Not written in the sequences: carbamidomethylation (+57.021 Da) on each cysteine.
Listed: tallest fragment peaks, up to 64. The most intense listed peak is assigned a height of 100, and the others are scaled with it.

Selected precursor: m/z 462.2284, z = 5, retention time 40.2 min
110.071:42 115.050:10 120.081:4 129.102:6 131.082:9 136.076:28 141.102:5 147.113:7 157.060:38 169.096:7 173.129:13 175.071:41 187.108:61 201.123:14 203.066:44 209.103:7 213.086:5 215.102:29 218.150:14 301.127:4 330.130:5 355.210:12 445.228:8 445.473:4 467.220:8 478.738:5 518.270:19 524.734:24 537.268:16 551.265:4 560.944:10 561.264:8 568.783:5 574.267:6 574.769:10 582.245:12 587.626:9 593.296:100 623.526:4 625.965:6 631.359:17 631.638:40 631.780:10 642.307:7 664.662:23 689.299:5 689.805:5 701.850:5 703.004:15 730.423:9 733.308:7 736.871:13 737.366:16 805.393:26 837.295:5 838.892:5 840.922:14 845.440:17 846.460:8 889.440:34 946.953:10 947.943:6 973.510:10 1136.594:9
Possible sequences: {"ISDVDPAHAQHYQDVLYHAK": "99%"}
Mods: none
Molecular formula: C103H151N29O32
Error: -1.0 ppm
Explained intensity: 78%
Bond coverage: 16 of 19
From protein: Ras GTPase-activating-like protein IQGAP2 (IQGAP2, Q13576)
Protein positions: 483-502
Species: Homo sapiens
Measured neutral mass: 2306.106 Da
Residues the ladder does not order: I1-S2, A9-H11
Fragment annotation: 110.071 [H immonium]; 129.102 [y1-H2O]; 136.076 [Y immonium]; 141.102 [internal PA-CO]; 147.113 [y1]; 169.096 [internal PA]; 173.129 [a2]; 175.071 [internal SD-CO]; 187.108 [internal DV-CO]; 201.123 [b2]; 203.066 [internal SD]; 209.103 [internal AH]; 213.086 [internal DP]; 215.102 [internal DV]; 218.150 [y2]; 301.127 [internal HY]; 330.130 [internal DVD]; 355.210 [y3]; 478.738 [y8-NH3^2]; 518.270 [y4]; 537.268 [y13^3]; 560.944 [y14^3]; 568.783 [y9^2]; 593.296 [y15^3]; 631.359 [y5]; 631.638 [y16^3]; 642.307 [internal PAHAQH]; 664.662 [y17^3]; 703.004 [y18^3]; 730.423 [y6]; 736.871 [y12^2]; 737.366 [y12^2 isotope]; 805.393 [y13^2]; 838.892 [b15^2]; 840.922 [y14^2]; 845.440 [y7]; 889.440 [y15^2]; 946.953 [y16^2]; 973.510 [y8]; 1136.594 [y9]

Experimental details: The sample was taken from Homo sapiens. Ions fragmented via HCD.